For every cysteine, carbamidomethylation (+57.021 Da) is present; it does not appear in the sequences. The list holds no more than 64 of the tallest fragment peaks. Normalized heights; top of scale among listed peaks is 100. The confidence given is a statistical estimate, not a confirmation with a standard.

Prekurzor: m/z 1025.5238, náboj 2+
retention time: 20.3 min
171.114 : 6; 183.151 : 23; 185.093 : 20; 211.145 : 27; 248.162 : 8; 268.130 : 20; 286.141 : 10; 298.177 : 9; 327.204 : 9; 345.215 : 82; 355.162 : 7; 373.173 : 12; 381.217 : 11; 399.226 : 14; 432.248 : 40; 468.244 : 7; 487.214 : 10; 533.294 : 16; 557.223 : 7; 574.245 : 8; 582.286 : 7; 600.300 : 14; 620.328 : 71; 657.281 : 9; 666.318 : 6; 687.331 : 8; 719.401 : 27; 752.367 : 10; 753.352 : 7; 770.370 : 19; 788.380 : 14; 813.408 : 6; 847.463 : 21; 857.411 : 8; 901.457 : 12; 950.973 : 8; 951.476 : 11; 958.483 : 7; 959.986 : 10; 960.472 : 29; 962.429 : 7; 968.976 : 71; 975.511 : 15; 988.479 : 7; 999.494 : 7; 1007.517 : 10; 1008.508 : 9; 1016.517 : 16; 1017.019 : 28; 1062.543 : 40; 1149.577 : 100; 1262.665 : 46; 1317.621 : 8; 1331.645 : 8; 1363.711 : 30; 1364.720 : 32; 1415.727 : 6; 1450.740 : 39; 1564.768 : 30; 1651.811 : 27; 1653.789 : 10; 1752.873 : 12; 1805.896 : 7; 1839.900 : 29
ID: IPSTSNSTLSSQQVSTSPTK
Confidence: confident
Competing matches: -
Modifications: none
Cleavages seen: 18 of 19
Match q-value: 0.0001
Order not shown by the fragments: T19-K20
Annotation:
171.114 : 6 = ?; 183.151 : 23 = a2; 185.093 : 20 = int(PS); 211.145 : 27 = b2; 248.162 : 8 = y2; 268.130 : 20 = int(PST-H2O); 286.141 : 10 = int(PST); 298.177 : 9 = b3; 327.204 : 9 = y3-H2O; 345.215 : 82 = y3; 355.162 : 7 = ?; 373.173 : 12 = int(PSTS); 381.217 : 11 = b4-H2O; 399.226 : 14 = b4; 432.248 : 40 = y4; 468.244 : 7 = b5-H2O; 487.214 : 10 = int(PSTSN); 533.294 : 16 = y5; 557.223 : 7 = ?; 574.245 : 8 = int(PSTSNS); 582.286 : 7 = b6-H2O; 600.300 : 14 = b6; 620.328 : 71 = y6; 657.281 : 9 = ?; 666.318 : 6 = ?; 687.331 : 8 = b7; 719.401 : 27 = y7; 752.367 : 10 = ?; 753.352 : 7 = ?; 770.370 : 19 = b8-H2O; 788.380 : 14 = b8; 813.408 : 6 = ?; 847.463 : 21 = y8; 857.411 : 8 = ?; 901.457 : 12 = b9; 950.973 : 8 = ?; 951.476 : 11 = ?; 958.483 : 7 = y9-NH3; 959.986 : 10 = y19-H2O²⁺; 960.472 : 29 = y19-NH3²⁺; 962.429 : 7 = ?; 968.976 : 71 = y19²⁺; 975.511 : 15 = y9; 988.479 : 7 = ?; 999.494 : 7 = ?; 1007.517 : 10 = ?; 1008.508 : 9 = ?; 1016.517 : 16 = prec-H2O²⁺; 1017.019 : 28 = prec-NH3²⁺; 1062.543 : 40 = y10; 1149.577 : 100 = y11; 1262.665 : 46 = y12; 1317.621 : 8 = ?; 1331.645 : 8 = b13; 1363.711 : 30 = y13; 1364.720 : 32 = y13 M+1; 1415.727 : 6 = ?; 1450.740 : 39 = y14; 1564.768 : 30 = y15; 1651.811 : 27 = y16; 1653.789 : 10 = ?; 1752.873 : 12 = y17; 1805.896 : 7 = ?; 1839.900 : 29 = y18

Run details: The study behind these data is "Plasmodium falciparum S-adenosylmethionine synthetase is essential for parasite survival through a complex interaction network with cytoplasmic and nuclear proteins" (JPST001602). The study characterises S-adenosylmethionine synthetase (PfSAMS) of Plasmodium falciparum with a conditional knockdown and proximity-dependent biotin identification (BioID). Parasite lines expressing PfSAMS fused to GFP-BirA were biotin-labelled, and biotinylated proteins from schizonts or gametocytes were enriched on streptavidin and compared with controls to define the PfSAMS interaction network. Biotin labelling (50 µM); streptavidin bead enrichment; SP3 tryptic digestion; nanoLC on HSS-T3 C18 with a 40-min gradient; Orbitrap Exploris 480 positive-mode DDA Top10; label-free quantification in MaxQuant; three technical replicates. Sample details: organism: Plasmodium falciparum; strain: NF54; extract: streptavidin pull-down of biotinylated proteins; method: nanoLC-MS/MS Orbitrap Exploris 480 DDA positive mode. The digestion used trypsin. Fragmentation mode: HCD.